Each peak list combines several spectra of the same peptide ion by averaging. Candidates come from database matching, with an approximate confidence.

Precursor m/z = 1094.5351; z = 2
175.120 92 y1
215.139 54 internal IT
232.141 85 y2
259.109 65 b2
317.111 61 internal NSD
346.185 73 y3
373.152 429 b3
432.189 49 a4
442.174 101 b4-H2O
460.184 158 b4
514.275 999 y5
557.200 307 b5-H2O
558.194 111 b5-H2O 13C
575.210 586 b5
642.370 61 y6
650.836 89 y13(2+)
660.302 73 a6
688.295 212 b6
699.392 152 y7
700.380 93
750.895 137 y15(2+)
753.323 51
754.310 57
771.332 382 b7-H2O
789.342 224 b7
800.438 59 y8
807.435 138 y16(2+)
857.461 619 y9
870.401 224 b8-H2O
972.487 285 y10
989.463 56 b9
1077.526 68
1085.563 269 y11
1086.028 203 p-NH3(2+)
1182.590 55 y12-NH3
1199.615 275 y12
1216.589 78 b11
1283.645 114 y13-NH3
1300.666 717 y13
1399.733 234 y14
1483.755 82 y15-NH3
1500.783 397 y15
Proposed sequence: Q[Gln->pyro-Glu]FNSDITVTNLDGTGKPANGR, 99%
PTMs: cyclisation to pyroglutamate on Q1
Matched intensity: 97%
Bonds covered: 18 of 20
Source protein: Multiphosphoryl transfer protein (fruB, P69811)
Residues: 312-332

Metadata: Species sampled: Escherichia coli. Note that fragmentation was by HCD.